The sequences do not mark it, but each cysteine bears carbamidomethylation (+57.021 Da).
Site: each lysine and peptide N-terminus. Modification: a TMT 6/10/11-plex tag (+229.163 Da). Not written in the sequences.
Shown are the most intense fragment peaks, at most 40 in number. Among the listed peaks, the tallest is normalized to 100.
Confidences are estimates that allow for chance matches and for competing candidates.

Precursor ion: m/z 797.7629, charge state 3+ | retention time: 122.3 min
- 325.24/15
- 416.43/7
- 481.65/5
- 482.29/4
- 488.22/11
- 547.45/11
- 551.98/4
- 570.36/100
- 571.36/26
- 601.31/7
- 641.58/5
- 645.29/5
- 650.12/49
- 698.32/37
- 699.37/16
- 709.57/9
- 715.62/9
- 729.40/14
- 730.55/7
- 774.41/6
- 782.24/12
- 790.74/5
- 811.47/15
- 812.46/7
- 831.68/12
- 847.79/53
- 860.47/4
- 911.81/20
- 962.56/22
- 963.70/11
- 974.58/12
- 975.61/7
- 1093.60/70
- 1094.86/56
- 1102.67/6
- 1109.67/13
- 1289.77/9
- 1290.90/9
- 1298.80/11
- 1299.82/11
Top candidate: ITTTQGMMPVQYIQPGQIR (prob. 99%)
Modified residues: only the fixed ones
Molecular formula: C102[13C]4H176N27[15N]O30S2
Error: +0.7 ppm
Bond coverage: 9 of 18
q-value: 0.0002
Source protein: Saposin B-type domain-containing protein (PAPYR_2130, A0ABQ8UW07)
Protein's organism: Paratrimastix pyriformis
Order not fixed by the main ion series: I1-Q5, G6-M7, P15-R19
Peak assignments:
- 547.45: b8^2
- 551.98: y9^2
- 570.36: y5
- 571.36: y5 isotope
- 601.31: y10^2
- 645.29: b10^2
- 650.12: y11^2
- 698.32: y6
- 699.37: y6 isotope
- 709.57: b11^2
- 715.62: y12^2
- 774.41: b5
- 811.47: y7
- 812.46: y7 isotope
- 847.79: b13^2
- 911.81: b14^2
- 962.56: b7
- 963.70: b7 isotope
- 974.58: y8
- 975.61: y8 isotope
- 1093.60: b8
- 1102.67: y9
- 1289.77: b10
- 1298.80: y11
- 1299.82: y11 isotope

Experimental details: Origin (species): Paratrimastix pyriformis. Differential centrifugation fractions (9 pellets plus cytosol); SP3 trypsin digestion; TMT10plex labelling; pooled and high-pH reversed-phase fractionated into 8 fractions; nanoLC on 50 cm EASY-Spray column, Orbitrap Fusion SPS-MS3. Sample conditions: material: cells; tmt channels: differential centrifugation subcellular fractions (LOPIT). Digestion enzyme: trypsin. Precursors were fragmented using CID; instrument: Orbitrap Fusion. MS2 resolution: low (0.5 m/z tolerance).